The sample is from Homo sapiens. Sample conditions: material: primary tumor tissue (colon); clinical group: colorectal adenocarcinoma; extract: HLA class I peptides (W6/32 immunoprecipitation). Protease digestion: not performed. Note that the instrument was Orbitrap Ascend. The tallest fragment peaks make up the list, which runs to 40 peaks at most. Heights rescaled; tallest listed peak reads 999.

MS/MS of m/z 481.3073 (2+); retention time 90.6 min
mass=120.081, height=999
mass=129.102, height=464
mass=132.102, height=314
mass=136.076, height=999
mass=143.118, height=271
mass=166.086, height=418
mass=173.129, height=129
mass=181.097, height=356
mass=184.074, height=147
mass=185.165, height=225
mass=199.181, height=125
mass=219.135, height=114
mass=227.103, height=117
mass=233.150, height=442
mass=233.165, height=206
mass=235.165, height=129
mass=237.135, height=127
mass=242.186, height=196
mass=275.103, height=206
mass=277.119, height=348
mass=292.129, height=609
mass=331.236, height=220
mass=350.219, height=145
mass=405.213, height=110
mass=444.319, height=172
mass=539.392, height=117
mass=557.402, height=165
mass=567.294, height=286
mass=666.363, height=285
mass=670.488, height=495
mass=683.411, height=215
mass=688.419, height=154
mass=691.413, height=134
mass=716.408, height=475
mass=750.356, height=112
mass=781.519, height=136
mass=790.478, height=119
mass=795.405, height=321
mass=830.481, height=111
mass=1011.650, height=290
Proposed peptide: YQIILKAL
Conf.: 99%
PTMs: none
Elemental formula: C47H80N10O11
Calculated monoisotopic mass: 960.6008 Da
Precursor error: -0.8 ppm
Intensity explained: 31%
Source protein: Calpain-1 catalytic subunit (CAPN1, P07384)
Residues: 235-242
Protein's organism: Homo sapiens
Measured neutral mass: 960.600 Da
Interpreted peaks:
mass=120.081, height=999 = n/a
mass=129.102, height=464 = n/a
mass=132.102, height=314 = y1
mass=136.076, height=999 = immonium Y
mass=143.118, height=271 = n/a
mass=166.086, height=418 = n/a
mass=173.129, height=129 = n/a
mass=181.097, height=356 = n/a
mass=184.074, height=147 = n/a
mass=185.165, height=225 = n/a
mass=199.181, height=125 = n/a
mass=219.135, height=114 = n/a
mass=227.103, height=117 = n/a
mass=233.150, height=442 = n/a
mass=233.165, height=206 = n/a
mass=235.165, height=129 = n/a
mass=237.135, height=127 = n/a
mass=242.186, height=196 = n/a
mass=275.103, height=206 = b2-NH3
mass=277.119, height=348 = n/a
mass=292.129, height=609 = b2
mass=331.236, height=220 = y3
mass=350.219, height=145 = n/a
mass=405.213, height=110 = b3
mass=444.319, height=172 = y4
mass=539.392, height=117 = n/a
mass=557.402, height=165 = y5
mass=567.294, height=286 = n/a
mass=666.363, height=285 = n/a
mass=670.488, height=495 = y6
mass=683.411, height=215 = n/a
mass=688.419, height=154 = n/a
mass=691.413, height=134 = n/a
mass=716.408, height=475 = n/a
mass=750.356, height=112 = n/a
mass=781.519, height=136 = y7-NH3
mass=790.478, height=119 = n/a
mass=795.405, height=321 = n/a
mass=830.481, height=111 = n/a
mass=1011.650, height=290 = n/a